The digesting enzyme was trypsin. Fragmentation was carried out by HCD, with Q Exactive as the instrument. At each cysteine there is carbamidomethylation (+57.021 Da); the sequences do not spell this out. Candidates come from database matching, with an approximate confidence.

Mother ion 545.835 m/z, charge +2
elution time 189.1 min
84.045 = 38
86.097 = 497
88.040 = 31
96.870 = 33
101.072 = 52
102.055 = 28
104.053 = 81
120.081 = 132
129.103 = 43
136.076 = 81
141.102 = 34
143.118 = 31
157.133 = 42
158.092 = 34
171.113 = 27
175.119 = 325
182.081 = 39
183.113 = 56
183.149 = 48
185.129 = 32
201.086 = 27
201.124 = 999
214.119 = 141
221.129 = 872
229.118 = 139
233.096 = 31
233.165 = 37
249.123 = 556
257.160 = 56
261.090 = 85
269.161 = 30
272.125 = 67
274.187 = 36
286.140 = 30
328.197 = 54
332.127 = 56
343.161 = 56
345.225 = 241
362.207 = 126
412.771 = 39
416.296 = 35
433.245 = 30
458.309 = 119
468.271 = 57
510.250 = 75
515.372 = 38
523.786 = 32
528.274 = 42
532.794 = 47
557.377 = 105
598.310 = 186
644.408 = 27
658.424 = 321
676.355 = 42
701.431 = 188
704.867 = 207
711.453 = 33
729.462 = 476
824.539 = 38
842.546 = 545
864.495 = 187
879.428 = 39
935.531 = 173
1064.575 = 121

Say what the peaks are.
86.097 imm(L/I)
120.081 imm(F)
143.118 internal AV-CO
157.133 internal LA-CO
158.092 y(1)-NH3
171.113 internal AV
175.119 y(1)
183.113 internal TV-H2O
185.129 internal LA
201.124 internal TV
221.129 a(2)
249.123 b(2)
257.160 y(2)-NH3
274.187 y(2)
328.197 y(3)-NH3
345.225 y(3)
362.207 b(3)
412.771 y(8)-H2O++
433.245 b(4)
458.309 y(4)
557.377 y(5)
658.424 y(6)
711.453 y(7)-H2O
729.462 y(7)
824.539 y(8)-H2O
842.546 y(8)

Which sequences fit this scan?
TFLATVLAVR - confident
Apparently also in the isolation window: DLGGVMEAYGEVLKR [z=3] - b(2) 229.118, b(3) 286.140, b(4) 343.161, y(3) 416.296, y(5) 644.408, y(6) 701.431, y(7) 864.495, y(8) 935.531, y(9) 1064.575